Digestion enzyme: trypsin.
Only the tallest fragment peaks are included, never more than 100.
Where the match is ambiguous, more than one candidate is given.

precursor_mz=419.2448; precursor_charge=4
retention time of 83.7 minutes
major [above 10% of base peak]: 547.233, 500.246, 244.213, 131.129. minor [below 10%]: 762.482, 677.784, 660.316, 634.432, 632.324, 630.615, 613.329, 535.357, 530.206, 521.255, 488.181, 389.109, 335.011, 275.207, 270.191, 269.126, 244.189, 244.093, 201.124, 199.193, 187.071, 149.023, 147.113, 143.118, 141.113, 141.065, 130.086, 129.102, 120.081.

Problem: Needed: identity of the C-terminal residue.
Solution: Lysine, symbol K.

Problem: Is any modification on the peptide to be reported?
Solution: Modifications to report: none.

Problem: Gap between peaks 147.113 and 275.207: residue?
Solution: They sit 128.094 apart, and that matches lysine (K) (residue mass 128.095).

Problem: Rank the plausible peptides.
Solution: ERVDILADGAVFIKK
Estimated confidence: 0.99
Could also be: none found

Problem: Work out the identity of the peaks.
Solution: 500.246 -> b4, 120.081 -> Imm-F, 129.102 -> y1-H2O, 613.329 -> b5, 535.357 -> y4, 147.113 -> y1, 762.482 -> y7, 275.207 -> y2, 130.086 -> y1-NH3, 269.126 -> b2-NH3, 634.432 -> y5

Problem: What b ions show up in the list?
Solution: b4 and b5.

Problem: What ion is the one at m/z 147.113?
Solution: The peak at m/z 147.113 comes from y1, that is, the last residue (K), charge 1+.